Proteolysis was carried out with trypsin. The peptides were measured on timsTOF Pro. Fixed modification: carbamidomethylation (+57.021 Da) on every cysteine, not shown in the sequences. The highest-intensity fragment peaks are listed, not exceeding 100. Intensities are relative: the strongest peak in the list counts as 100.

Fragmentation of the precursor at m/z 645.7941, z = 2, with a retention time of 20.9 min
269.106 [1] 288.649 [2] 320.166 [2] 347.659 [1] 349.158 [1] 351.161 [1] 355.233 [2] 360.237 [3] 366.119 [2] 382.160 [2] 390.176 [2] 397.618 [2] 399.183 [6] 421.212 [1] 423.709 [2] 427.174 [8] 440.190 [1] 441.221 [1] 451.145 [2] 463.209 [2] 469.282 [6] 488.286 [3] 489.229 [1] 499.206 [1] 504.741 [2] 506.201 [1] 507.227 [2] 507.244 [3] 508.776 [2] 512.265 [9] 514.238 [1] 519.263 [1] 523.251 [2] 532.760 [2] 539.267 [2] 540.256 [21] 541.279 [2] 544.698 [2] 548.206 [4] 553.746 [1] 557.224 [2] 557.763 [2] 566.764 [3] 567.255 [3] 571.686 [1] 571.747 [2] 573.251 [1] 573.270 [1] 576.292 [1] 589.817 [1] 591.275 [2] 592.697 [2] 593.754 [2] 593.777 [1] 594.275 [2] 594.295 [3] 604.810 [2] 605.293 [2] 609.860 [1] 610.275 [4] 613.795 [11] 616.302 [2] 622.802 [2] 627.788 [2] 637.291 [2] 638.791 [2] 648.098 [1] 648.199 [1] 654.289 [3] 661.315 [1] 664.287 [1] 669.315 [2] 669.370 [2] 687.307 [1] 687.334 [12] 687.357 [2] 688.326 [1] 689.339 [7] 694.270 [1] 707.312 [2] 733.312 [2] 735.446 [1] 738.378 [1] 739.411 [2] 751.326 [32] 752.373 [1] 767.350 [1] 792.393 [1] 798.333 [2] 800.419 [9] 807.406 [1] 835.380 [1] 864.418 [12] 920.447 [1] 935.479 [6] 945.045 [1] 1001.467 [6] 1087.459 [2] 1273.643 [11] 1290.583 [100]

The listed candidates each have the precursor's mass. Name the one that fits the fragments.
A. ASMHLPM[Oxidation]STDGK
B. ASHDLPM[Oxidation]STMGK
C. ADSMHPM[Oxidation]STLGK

A
Count of matched b and y ions: 10 for A, 5 for B and 2 for C.

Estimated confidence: 0.99
Annotation: 399.183 [a4]; 423.709 [y8-18^2]; 427.174 [b4]; 489.229 [y5-18]; 507.244 [y5]; 512.265 [a5]; 540.256 [b5]; 548.206 [int. PM[Oxidation]STD]; 557.763 [y10-18^2]; 566.764 [y10^2]; 610.275 [y11^2]; 613.795 [p-64^2]; 637.291 [p-17^2]; 654.289 [y6]; 687.334 [y7-64]; 733.312 [y7-18]; 751.326 [y7]; 800.419 [y8-64]; 864.418 [y8]; 1001.467 [y9]; 1087.459 [b10]; 1290.583 [p]